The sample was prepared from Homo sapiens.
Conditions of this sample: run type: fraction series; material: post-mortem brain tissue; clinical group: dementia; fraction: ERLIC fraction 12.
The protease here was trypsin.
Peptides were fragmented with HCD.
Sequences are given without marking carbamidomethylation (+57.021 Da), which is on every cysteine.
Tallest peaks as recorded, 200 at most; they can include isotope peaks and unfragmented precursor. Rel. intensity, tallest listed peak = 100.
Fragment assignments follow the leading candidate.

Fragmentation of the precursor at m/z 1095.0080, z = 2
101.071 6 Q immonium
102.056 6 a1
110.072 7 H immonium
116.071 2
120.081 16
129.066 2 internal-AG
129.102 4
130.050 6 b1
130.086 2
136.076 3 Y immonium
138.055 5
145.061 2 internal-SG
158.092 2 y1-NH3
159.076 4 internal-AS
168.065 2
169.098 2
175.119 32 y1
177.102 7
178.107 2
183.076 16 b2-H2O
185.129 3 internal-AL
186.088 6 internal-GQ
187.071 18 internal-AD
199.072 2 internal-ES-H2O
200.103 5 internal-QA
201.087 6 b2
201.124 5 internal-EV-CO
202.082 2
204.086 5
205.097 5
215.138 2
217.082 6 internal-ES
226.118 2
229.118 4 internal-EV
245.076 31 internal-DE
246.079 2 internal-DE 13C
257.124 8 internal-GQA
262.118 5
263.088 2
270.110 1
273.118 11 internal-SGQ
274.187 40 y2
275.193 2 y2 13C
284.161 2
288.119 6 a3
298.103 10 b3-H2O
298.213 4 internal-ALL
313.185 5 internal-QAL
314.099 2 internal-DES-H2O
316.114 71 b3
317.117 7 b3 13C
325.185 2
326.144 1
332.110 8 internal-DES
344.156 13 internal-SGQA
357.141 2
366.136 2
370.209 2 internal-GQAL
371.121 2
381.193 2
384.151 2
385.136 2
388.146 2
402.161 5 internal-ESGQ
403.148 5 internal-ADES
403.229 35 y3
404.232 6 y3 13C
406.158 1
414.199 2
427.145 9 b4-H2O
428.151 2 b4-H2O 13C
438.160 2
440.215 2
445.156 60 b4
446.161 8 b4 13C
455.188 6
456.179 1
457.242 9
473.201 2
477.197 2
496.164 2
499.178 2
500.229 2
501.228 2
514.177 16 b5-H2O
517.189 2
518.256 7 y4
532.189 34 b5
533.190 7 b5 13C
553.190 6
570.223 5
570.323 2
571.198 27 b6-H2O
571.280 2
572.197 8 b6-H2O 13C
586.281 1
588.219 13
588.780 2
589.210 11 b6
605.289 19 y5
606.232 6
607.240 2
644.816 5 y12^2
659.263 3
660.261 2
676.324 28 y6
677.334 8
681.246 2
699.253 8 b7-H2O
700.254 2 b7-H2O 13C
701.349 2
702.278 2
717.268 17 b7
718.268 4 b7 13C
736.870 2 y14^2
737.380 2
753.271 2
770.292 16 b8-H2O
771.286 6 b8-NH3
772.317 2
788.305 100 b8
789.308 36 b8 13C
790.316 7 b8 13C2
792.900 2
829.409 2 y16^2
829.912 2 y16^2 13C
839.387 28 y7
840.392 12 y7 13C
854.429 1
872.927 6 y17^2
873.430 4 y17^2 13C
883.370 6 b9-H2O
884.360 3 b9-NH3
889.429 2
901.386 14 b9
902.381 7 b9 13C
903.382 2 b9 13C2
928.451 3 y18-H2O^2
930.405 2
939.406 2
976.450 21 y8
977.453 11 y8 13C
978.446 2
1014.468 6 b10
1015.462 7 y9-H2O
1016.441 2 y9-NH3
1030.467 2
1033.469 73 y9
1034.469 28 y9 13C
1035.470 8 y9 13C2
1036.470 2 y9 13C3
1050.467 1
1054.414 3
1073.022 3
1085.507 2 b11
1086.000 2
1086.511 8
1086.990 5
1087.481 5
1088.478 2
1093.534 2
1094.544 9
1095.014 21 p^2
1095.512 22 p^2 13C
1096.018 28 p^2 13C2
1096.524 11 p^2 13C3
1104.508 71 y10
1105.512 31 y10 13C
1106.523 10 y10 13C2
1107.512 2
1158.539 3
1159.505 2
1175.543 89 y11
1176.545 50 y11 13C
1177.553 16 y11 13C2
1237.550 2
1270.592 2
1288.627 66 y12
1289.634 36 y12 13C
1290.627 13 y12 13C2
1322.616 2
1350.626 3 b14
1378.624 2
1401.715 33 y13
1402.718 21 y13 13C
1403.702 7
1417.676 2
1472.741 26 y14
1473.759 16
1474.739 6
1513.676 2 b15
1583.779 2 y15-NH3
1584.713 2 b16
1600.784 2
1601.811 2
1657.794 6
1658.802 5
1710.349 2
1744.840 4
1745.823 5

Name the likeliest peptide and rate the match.
[+42.0106]-SADESGQALLAAGHYASDEVR
Confidence: 0.99

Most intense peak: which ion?
m/z 788.305 is labelled b8, which refers to the first 8 residues (SADESGQA), charge 1+.

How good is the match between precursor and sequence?
By calculation the m/z is 1095.0089, which means an error of -0.8 ppm.

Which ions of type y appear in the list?
y1, y2, y3, y4, y5, y6, y7, y8, y9, y10, y11, y12, y13, y14, y16 and y17.